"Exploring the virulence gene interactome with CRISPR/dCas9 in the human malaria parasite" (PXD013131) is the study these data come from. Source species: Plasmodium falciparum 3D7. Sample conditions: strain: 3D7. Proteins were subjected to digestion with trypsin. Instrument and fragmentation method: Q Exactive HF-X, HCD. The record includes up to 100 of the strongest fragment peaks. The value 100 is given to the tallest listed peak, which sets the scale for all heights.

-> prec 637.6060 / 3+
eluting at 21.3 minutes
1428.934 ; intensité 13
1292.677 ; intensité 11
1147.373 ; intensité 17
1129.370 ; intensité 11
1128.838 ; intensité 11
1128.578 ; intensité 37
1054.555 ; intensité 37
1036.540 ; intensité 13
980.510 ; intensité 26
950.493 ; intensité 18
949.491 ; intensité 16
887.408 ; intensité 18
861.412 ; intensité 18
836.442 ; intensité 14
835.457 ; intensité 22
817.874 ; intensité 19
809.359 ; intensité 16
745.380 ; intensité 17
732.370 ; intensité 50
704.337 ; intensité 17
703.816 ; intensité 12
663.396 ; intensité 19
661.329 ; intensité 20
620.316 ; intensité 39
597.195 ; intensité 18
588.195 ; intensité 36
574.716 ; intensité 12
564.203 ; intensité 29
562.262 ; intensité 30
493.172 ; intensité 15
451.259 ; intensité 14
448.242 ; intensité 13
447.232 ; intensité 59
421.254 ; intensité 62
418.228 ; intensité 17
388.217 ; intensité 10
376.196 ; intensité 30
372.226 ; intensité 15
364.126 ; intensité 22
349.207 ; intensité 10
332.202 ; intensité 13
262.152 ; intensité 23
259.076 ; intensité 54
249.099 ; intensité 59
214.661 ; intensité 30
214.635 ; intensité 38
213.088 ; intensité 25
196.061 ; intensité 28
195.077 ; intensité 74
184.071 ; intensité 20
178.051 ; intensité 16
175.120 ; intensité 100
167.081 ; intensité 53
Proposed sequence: EM[+15.9949]NNDNNNNGDNKFVR
Estimated probability: 0.90
Molecular formula: C74H115N27O31S
Error: -0.6 ppm
Cleavages seen: 7 of 15
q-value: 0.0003
Taxon: Plasmodium falciparum
Order taken from the database: E1-M2, D5-N8, G10-D11, N12-K13, F14-V15
Marked peaks: {"175.120": "y1", "213.088": "b2-CH4SO", "259.076": "b2-H2O", "332.202": "y5++", "418.228": "y7++", "421.254": "y3", "663.396": "y5", "703.816": "y12++", "809.359": "y14-NH3++", "817.874": "y14++", "835.457": "y7", "949.491": "y8", "950.493": "y8 isotope"}